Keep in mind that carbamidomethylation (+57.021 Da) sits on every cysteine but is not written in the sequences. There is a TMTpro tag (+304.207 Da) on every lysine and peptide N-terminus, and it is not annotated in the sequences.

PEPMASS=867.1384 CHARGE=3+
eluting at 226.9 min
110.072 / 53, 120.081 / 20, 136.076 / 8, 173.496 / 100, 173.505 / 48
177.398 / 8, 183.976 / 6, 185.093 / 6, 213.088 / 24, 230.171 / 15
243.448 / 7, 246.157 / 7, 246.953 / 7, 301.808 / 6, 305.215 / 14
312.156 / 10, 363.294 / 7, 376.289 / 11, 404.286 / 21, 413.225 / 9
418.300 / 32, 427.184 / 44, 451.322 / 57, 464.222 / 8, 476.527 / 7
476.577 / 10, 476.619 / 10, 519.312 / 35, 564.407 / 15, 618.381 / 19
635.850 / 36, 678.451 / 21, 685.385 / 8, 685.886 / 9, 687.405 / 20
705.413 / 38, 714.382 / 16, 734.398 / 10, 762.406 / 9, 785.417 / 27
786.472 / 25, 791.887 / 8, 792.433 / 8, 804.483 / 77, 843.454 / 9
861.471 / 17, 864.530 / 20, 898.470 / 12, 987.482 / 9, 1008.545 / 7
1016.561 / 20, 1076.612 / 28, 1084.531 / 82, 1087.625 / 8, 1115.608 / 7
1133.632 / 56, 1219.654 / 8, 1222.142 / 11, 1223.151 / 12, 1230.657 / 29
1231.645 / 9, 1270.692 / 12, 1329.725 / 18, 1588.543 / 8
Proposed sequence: VDVSVPDVDVHGPDWNLK (near certain)
Modified residues: only the fixed ones
Molecular formula: C105[13C]14H185N25[15N]4O35
Monoisotopic mass: 2598.3939 Da
Precursor error: -0.2 ppm
Backbone bonds with an ion: 14 of 17
Protein's organism: Mus musculus
Order taken from the database: P6-D7, V8-D9, P13-D14
Labelled peaks:
b(5): 804.483
y(1): 451.322
y(7): 1133.632
immonium H: 110.072
PDVD internal: 427.184
b(4): 705.413
y(8)(2+): 635.850
b(2): 519.312
b(9): 1230.657
y(6): 1076.612
b(5)-18: 786.472
PD internal: 213.088
b(1): 404.286
y(3): 678.451
y(4): 864.530
b(4)-18: 687.405
b(7): 1016.561
b(3): 618.381
b(10): 1329.725
prec-17(3+): 861.471
y(2): 564.407
whole tag: 305.215
y(13)(2+): 898.470
y(8): 1270.692
a(1): 376.289
VPD internal: 312.156
b(12)(2+): 762.406
y(9)(2+) iso1: 685.886
y(11)(2+): 792.433
y(9)(2+): 685.385
PD-28 internal: 185.093

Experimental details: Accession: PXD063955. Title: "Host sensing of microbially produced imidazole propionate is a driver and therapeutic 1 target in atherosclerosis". This sample is of Mus musculus origin. The peptides result from digestion with trypsin. Spectra were recorded on Orbitrap Fusion using HCD fragmentation.